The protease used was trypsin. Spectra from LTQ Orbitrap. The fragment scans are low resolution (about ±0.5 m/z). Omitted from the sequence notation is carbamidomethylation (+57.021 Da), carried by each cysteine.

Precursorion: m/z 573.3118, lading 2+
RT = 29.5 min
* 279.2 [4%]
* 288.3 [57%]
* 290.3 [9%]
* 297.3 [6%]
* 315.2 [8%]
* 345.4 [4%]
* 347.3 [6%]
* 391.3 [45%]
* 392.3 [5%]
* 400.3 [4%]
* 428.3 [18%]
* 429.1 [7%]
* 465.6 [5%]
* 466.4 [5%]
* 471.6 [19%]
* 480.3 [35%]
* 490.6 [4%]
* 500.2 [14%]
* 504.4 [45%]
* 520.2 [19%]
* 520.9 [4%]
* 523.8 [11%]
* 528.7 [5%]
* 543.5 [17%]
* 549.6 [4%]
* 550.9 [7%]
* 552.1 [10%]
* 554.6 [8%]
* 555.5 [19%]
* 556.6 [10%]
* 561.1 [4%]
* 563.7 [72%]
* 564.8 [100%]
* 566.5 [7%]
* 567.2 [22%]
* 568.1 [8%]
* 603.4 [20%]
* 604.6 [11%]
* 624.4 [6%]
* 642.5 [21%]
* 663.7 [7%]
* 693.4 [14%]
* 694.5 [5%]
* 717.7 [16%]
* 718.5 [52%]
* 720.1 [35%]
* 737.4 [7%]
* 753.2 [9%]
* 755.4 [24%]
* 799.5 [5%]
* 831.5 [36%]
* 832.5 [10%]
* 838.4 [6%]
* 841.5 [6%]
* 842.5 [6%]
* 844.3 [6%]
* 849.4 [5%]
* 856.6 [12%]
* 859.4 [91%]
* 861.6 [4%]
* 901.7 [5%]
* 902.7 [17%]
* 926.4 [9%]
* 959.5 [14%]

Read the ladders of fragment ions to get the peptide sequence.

The precursor ion (m/z 573.3118, charge 2+) has a neutral mass of 1144.609 Da.

y-ion series, C-terminus onward, starting at 19.018 (water plus a proton):
y2 290.3: +271.3 = a gap consistent with D + R
y3 391.3: +101.0 = T
y4 504.4: +113.1 = L/I
y5 603.4: +99.0 = V
y6 718.5: +115.1 = D
y7 831.5: +113.0 = L/I
y8 959.5: +128.0 = K/Q
From: last y ion; to: whole peptide (MH+); difference: 186.1 = a gap consistent with W, or A + D, or E + G, or S + V

With a proton (1.007) as the starting point, the b ladder from the N-terminus reads:
b(n) 315.2: +314.2 = a gap consistent with K/Q + W
b(n) 428.3: +113.1 = L/I
b(n) 543.5: +115.2 = D
b(n) 642.5: +99.0 = V
b(n) 755.4: +112.9 = L/I
b(n) 856.6: +101.2 = T
Last b ion to MH+ minus water: 271.0 = a gap consistent with D + R

That gives [gap 186.1](K/Q)LDVLT[gap 271.3]; these steps do not settle the rest. L is written for L/I.

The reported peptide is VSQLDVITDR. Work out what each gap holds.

VS accounts for the 186.1 gap (calc. 186.100).
DR accounts for the 271.3 gap (calc. 271.128).
Calculated mass 1144.609 Da; observed 1144.609 Da.

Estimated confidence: secure
Marked peaks: 290.3: y2, 297.3: b3-H2O, 315.2: b3, 391.3: y3, 392.3: y3 13C, 400.3: a4, 428.3: b4, 429.1: b4 13C, 480.3: y8^2, 504.4: y4, 523.8: y9^2, 543.5: b5, 564.8: precursor-H2O^2, 603.4: y5, 624.4: b6-H2O, 642.5: b6, 718.5: y6, 737.4: b7-H2O, 755.4: b7, 831.5: y7, 832.5: y7 13C, 838.4: b8-H2O, 856.6: b8, 959.5: y8